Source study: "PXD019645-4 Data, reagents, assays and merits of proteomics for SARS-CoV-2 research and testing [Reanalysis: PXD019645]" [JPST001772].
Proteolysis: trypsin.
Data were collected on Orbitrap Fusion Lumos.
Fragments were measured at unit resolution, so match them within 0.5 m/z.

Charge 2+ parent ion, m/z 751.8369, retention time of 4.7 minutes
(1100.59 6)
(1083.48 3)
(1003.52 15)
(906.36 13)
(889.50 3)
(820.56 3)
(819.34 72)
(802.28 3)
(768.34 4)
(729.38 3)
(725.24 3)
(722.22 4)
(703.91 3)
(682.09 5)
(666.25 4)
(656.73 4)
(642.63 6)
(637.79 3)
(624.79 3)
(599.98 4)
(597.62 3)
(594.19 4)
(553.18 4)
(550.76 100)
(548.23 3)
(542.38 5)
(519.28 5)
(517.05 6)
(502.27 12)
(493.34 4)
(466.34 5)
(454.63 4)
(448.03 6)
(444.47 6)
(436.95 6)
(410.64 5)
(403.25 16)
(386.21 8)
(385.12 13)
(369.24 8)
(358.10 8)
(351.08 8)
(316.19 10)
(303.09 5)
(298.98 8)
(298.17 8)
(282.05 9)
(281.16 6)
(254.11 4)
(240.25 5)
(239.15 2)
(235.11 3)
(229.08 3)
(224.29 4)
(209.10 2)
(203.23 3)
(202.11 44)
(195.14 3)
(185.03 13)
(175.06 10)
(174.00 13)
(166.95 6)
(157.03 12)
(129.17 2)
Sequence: NSNSPPSPSSMNQR [99%]
PTMs: none; Precursor mass error: +0.9 ppm; Explained intensity: 64%; Backbone bonds with an ion: 9 of 13; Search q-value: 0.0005; Residues whose order the peaks leave open: N1-S2, M11-N12, Q13-R14
Fragment assignments: y1-H2O at 157.03; a2 at 174.00; b2-NH3 at 185.03; b2 at 202.11; b3-H2O at 298.17; y2 at 303.09; b3 at 316.19; b4-H2O at 385.12; b4 at 403.25; y9++ at 502.27; y4 at 548.23; y10++ at 550.76; b7-H2O at 666.25; y6 at 722.22; y7 at 819.34; y8-NH3 at 889.50; y8 at 906.36; y9 at 1003.52; y10-NH3 at 1083.48; y10 at 1100.59